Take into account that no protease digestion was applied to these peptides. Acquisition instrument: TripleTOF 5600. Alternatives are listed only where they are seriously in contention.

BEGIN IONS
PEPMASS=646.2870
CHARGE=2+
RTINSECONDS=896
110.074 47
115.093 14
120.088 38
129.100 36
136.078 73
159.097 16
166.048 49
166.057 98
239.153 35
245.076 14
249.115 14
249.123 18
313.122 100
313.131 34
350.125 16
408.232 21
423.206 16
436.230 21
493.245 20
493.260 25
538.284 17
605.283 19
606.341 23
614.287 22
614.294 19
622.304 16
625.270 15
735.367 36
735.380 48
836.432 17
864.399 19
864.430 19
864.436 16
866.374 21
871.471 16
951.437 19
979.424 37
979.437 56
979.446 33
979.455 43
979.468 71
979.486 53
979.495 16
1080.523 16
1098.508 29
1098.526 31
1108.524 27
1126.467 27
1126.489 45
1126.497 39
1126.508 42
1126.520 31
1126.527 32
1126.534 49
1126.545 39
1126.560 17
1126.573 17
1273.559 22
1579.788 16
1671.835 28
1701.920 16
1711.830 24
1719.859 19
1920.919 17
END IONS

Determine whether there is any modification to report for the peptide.
Yes, the peptide is modified: oxidation on M11.

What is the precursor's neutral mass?
1290.559 Da, the result of (m/z minus 1.00728) times 2.

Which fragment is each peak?
y1 +M[Oxidation] = 166.057, y2 +F = 313.122, b4 = 436.230, b5 +G = 493.245, b6 +L = 606.341, b7 +E = 735.380, b8 +E = 864.430, b9 +D = 979.446, b10 +F = 1126.520, y2-CH4SO = 249.123, b10-H2O = 1108.524, a4 = 408.232, a8 = 836.432, a10 = 1098.526, p-CH4SO++ = 614.287, imm H = 110.074

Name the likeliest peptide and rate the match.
{"LGQHGLEEDFM[Oxidation]": 0.99}